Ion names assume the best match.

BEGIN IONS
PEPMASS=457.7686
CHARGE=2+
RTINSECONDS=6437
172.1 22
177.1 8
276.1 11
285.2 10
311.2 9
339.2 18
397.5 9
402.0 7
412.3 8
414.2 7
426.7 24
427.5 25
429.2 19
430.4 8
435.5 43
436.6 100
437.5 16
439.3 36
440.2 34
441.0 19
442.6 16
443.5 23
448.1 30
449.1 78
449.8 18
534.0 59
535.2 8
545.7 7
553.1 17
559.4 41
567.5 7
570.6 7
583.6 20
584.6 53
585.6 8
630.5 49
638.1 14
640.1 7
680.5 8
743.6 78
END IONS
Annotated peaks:
m/z 559.4: y5
m/z 630.5: y6
m/z 743.6: y7
m/z 172.1: b1
m/z 285.2: b2
m/z 427.5: y4-17
m/z 339.2: b3-17
m/z 567.5: b5-17
m/z 680.5: b6-17
m/z 449.1: precursor-18^2+
Call: [Carbamyl]-QLADILAK (confidence 80%) or something unlisted (confidence 20%)

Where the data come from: The specimen is from Bacillus subtilis subsp. subtilis str. 168. Enzyme used for proteolysis: trypsin. These are CID spectra. The fragment scans are low resolution (about ±0.5 m/z).